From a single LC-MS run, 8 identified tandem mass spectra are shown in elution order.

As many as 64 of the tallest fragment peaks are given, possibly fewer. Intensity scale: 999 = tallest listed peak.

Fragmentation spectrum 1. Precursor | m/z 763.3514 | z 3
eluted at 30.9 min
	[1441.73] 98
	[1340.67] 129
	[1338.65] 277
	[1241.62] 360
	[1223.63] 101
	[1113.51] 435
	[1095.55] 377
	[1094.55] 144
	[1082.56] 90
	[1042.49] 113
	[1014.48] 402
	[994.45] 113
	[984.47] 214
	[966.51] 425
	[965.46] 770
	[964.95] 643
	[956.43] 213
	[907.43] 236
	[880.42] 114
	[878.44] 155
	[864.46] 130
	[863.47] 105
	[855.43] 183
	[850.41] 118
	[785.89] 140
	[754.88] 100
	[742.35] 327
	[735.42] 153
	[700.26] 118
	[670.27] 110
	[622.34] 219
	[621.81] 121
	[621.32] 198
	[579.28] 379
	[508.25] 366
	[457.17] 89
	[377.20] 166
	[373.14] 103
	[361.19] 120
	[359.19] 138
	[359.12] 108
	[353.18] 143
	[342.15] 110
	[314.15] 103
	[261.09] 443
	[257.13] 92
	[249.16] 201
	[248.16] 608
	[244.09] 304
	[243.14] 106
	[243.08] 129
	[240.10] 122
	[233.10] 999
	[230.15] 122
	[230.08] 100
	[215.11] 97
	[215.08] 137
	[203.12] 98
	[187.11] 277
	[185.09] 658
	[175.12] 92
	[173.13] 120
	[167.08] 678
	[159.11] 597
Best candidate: EMVDNEETVKEELYAMETK
Confidence: very strong, 99%
Other possibilities: n/a
Intensity explained: 52%; Neutral mass: 2287.032 Da
Assigned peaks: {"248.16": "y(2)", "377.20": "y(3)", "508.25": "y(4)", "579.28": "y(5)", "742.35": "y(6)", "855.43": "y(7)", "984.47": "y(8)", "1113.51": "y(9)", "1241.62": "y(10)", "1340.67": "y(11)", "1441.73": "y(12)", "785.89": "y(13) 2+", "850.41": "y(14) 2+", "907.43": "y(15) 2+", "964.95": "y(16) 2+", "1014.48": "y(17) 2+", "261.09": "b(2)", "956.43": "b(16) 2+", "230.15": "y(2)-H2O", "359.19": "y(3)-H2O", "243.08": "b(2)-H2O", "342.15": "b(3)-H2O", "457.17": "b(4)-H2O", "700.26": "b(6)-H2O", "233.10": "a(2)", "230.08": "int(DN)", "243.14": "int(EL)", "244.09": "int(NE)", "359.12": "int(DNE)", "373.14": "int(NEE)"}

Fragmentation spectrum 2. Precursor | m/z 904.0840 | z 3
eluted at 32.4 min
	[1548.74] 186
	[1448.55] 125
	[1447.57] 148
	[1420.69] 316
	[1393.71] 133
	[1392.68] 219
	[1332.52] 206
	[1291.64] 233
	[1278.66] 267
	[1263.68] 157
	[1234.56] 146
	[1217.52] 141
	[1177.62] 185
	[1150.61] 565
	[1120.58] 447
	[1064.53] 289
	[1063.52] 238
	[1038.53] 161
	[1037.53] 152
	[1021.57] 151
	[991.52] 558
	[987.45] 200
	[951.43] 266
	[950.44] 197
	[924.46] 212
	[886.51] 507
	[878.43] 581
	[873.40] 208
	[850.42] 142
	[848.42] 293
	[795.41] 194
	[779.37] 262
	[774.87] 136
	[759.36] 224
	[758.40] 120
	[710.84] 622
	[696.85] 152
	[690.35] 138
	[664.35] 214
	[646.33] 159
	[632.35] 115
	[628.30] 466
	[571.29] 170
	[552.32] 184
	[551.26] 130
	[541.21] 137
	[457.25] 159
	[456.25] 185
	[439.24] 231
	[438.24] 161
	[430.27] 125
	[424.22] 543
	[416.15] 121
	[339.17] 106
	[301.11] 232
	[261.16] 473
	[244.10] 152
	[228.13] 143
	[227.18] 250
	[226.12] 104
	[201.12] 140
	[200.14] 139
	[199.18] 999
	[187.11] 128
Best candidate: IISTLHLNEELDDDDNNMGFYNK
Confidence: very strong, 99%
Other possibilities: n/a
Intensity explained: 32%; Neutral mass: 2709.230 Da
Assigned peaks: {"261.16": "y(2)", "424.22": "y(3)", "571.29": "y(4)", "628.30": "y(5)", "759.36": "y(6)", "873.40": "y(7)", "987.45": "y(8)", "1332.52": "y(11)", "227.18": "b(2)", "1021.57": "b(9)", "1150.61": "b(10)", "1263.68": "b(11)", "632.35": "b(11) 2+", "199.18": "a(2)", "439.24": "int(STLH)"}

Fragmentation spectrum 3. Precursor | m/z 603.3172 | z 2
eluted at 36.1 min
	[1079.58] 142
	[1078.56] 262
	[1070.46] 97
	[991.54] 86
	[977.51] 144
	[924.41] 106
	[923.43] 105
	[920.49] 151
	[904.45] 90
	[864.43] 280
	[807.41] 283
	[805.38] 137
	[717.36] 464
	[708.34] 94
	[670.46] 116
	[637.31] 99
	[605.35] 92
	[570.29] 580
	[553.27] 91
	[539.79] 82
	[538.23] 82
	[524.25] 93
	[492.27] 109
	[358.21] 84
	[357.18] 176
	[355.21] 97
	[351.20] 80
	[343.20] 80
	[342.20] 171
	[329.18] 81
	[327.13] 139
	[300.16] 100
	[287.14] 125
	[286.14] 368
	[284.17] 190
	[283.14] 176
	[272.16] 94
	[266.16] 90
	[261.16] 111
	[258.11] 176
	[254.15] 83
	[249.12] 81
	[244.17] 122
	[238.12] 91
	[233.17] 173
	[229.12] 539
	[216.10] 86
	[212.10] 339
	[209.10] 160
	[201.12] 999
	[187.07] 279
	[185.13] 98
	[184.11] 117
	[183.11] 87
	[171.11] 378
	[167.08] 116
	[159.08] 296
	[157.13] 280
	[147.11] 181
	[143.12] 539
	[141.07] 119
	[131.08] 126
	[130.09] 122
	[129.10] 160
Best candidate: DILFFPDNPK
Confidence: very strong, 99%
Other possibilities: n/a
Intensity explained: 35%; Neutral mass: 1204.620 Da
Assigned peaks: {"147.11": "y(1)", "244.17": "y(2)", "358.21": "y(3)", "570.29": "y(5)", "717.36": "y(6)", "864.43": "y(7)", "977.51": "y(8)", "229.12": "b(2)", "342.20": "b(3)", "129.10": "y(1)-H2O", "130.09": "y(1)-NH3", "553.27": "y(5)-NH3", "201.12": "a(2)", "327.13": "int(PDN)"}
Probable co-eluting peptide: VADALTNAVAHVDDM(ox)PNALSALSDLHAHK (5+), giving b(2) 171.11, y(2) 284.17, b(3) 286.14, y(3) 355.21, b(4) 357.18, y(4) 492.27, y(5) 605.35, y(7) 807.41, y(8) 920.49, y(9) 991.54, y(10) 1078.56

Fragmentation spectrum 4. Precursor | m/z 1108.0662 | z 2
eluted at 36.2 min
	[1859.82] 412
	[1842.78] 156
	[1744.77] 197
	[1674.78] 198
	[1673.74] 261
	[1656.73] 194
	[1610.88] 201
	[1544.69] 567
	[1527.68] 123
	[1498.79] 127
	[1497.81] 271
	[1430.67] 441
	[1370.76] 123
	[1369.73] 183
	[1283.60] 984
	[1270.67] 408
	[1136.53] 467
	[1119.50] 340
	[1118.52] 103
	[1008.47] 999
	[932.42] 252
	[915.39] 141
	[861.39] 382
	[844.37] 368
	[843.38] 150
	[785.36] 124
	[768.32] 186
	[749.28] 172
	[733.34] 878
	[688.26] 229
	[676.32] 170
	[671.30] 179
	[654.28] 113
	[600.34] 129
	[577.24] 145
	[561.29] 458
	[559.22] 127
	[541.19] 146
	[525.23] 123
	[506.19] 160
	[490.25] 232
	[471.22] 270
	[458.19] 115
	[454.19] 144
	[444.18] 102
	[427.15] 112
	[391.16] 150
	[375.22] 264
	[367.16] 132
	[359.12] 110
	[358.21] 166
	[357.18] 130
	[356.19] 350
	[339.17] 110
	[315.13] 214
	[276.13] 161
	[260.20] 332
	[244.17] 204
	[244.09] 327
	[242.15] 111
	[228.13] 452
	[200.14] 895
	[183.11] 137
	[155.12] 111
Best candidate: VDNEFIQVTDNNIIEINPK
Confidence: strong, 90%
Other possibilities: n/a
Intensity explained: 10%; Neutral mass: 2214.118 Da
Assigned peaks: {"244.17": "y(2)", "358.21": "y(3)", "600.34": "y(5)", "1270.67": "y(11)", "1369.73": "y(12)", "1497.81": "y(13)", "1610.88": "y(14)", "458.19": "b(4)"}
Probable co-eluting peptide: NLQDAENFFQFQGDADDLK (2+), giving b(2) 228.13, y(2) 260.20, b(3) 356.19, y(3) 375.22, b(4) 471.22, y(4) 490.25, b(6) 671.30, y(6) 676.32, y(7) 733.34, y(8) 861.39, b(8) 932.42, y(9) 1008.47, y(10) 1136.53, y(11) 1283.60, y(12) 1430.67, y(13) 1544.69, y(14) 1673.74, y(16) 1859.82

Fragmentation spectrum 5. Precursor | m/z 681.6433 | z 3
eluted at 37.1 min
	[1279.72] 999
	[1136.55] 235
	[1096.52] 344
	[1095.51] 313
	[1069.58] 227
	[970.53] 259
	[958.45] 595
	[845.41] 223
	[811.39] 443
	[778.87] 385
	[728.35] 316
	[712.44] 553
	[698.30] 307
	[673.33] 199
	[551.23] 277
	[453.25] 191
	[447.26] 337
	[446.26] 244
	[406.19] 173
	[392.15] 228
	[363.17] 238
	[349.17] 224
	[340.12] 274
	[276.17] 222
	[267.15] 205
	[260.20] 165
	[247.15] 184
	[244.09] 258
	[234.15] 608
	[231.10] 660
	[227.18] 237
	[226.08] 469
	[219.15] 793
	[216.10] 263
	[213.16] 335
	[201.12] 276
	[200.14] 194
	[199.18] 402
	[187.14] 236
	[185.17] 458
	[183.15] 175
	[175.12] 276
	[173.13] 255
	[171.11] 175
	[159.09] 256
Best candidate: ENNETNFVHFLFSDDSK
Confidence: very strong, 99%
Other possibilities: n/a
Intensity explained: 37%; Neutral mass: 2041.908 Da
Assigned peaks: {"234.15": "y(2)", "349.17": "y(3)", "551.23": "y(5)", "698.30": "y(6)", "811.39": "y(7)", "406.19": "y(7) 2+", "958.45": "y(8)", "1095.51": "y(9)", "728.35": "y(12) 2+", "778.87": "y(13) 2+", "244.09": "b(2)", "226.08": "b(2)-H2O", "340.12": "b(3)-H2O", "216.10": "a(2)", "363.17": "int(TNF)", "1096.52": "y(9) 13C"}

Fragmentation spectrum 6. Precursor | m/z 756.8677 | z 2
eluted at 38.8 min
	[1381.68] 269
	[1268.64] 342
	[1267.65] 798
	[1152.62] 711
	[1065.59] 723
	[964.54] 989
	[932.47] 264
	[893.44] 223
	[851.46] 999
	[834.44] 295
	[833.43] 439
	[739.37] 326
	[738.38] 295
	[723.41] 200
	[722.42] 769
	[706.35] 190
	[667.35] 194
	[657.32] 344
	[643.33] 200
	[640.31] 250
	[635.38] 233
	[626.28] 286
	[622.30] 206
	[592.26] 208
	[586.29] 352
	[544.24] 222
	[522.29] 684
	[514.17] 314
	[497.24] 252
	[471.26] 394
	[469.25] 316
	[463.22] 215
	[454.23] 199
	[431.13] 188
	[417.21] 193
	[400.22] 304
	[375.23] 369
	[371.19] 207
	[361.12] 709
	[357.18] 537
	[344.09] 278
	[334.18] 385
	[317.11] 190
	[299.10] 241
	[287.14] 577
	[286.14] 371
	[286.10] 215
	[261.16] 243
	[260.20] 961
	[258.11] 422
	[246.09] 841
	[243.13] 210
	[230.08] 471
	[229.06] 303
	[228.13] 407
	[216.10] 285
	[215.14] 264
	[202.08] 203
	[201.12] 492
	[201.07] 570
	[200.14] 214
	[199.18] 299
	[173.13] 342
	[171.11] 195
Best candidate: MNDSTIESIFDIK
Confidence: very strong, 99%
Other possibilities: n/a
Intensity explained: 52%; Neutral mass: 1511.721 Da
Assigned peaks: {"260.20": "y(2)", "375.23": "y(3)", "522.29": "y(4)", "635.38": "y(5)", "722.42": "y(6)", "851.46": "y(7)", "964.54": "y(8)", "1065.59": "y(9)", "1152.62": "y(10)", "1267.65": "y(11)", "1381.68": "y(12)", "246.09": "b(2)", "361.12": "b(3)", "229.06": "b(2)-NH3", "344.09": "b(3)-NH3", "431.13": "b(4)-NH3", "173.13": "int(SI-CO)", "201.12": "int(SI)", "202.08": "int(ND-CO)", "215.14": "int(TI)", "230.08": "int(ND)", "243.13": "int(IE)", "261.16": "int(IF)", "299.10": "int(NDS-H2O)", "317.11": "int(NDS)", "463.22": "int(SIFD)"}

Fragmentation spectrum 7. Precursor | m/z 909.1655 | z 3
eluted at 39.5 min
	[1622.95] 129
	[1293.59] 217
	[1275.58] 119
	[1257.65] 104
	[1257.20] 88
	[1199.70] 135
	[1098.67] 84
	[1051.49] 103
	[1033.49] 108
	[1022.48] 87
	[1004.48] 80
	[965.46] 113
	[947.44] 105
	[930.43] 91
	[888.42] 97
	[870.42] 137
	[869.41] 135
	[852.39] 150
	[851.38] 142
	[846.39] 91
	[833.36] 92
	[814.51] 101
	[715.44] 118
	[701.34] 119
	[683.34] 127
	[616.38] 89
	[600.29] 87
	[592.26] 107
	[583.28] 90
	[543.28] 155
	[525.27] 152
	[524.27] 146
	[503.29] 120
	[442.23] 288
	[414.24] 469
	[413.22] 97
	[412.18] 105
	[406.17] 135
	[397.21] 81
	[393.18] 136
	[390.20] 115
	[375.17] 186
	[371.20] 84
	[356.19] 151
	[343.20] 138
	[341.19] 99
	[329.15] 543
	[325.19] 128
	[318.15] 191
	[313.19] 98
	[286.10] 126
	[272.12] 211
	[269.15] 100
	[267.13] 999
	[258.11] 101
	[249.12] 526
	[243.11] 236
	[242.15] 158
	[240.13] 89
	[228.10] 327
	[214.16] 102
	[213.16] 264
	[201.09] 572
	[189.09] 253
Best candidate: IVFNGEADEKPNVITGNLVVILNEK
Confidence: strong, 90%
Other possibilities: n/a
Intensity explained: 11%; Neutral mass: 2724.475 Da
Assigned peaks: {"390.20": "y(3)", "503.29": "y(4)", "715.44": "y(6)", "814.51": "y(7)", "1098.67": "y(10)", "1199.70": "y(11)", "1622.95": "y(15)", "213.16": "b(2)", "846.39": "b(8)"}

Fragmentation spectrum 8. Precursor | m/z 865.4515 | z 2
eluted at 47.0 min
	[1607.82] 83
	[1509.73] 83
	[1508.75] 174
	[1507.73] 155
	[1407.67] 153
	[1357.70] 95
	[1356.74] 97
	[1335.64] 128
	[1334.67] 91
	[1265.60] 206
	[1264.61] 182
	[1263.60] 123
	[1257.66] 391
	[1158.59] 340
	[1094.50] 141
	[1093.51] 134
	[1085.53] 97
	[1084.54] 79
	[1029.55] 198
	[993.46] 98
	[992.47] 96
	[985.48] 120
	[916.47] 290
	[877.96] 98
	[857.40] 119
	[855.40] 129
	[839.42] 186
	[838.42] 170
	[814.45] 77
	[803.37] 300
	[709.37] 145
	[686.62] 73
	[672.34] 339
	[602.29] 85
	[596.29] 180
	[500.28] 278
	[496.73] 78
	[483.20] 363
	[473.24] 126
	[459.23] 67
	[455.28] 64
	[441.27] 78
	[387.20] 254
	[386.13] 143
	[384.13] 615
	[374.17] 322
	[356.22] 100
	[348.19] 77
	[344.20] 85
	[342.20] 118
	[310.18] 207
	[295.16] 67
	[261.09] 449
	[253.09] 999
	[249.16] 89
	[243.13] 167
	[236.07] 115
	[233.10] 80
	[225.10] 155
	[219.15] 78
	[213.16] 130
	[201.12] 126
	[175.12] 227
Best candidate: MEIVVELLMGDIPDR
Confidence: very strong, 99%
Other possibilities: n/a
Intensity explained: 36%; Neutral mass: 1728.888 Da
Assigned peaks: {"175.12": "y(1)", "387.20": "y(3)", "500.28": "y(4)", "672.34": "y(6)", "803.37": "y(7)", "916.47": "y(8)", "1029.55": "y(9)", "1158.59": "y(10)", "1257.66": "y(11)", "1356.74": "y(12)", "261.09": "b(2)", "374.17": "b(3)", "473.24": "b(4)", "814.45": "b(7)", "233.10": "a(2)", "356.22": "int(ELL)", "441.27": "int(EIVV)"}
Probable co-eluting peptide: DHMVLLEFVTAAGITHGMDELYK (3+), giving b(2) 253.09, y(2) 310.18, b(3) 384.13, b(4) 483.20, b(5) 596.29, b(6) 709.37, b(7) 838.42, y(7) 855.40, b(8) 985.48, y(9) 1093.51

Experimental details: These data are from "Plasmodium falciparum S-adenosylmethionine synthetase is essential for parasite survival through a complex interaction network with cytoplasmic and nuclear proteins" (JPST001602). The study characterises S-adenosylmethionine synthetase (PfSAMS) of Plasmodium falciparum with a conditional knockdown and proximity-dependent biotin identification (BioID). Parasite lines expressing PfSAMS fused to GFP-BirA were biotin-labelled, and biotinylated proteins from schizonts or gametocytes were enriched on streptavidin and compared with controls to define the PfSAMS interaction network. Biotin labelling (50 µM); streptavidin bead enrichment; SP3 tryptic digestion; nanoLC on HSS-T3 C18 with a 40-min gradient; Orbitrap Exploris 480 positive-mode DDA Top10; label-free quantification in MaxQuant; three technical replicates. The digestion used trypsin. Peptides were fragmented with HCD.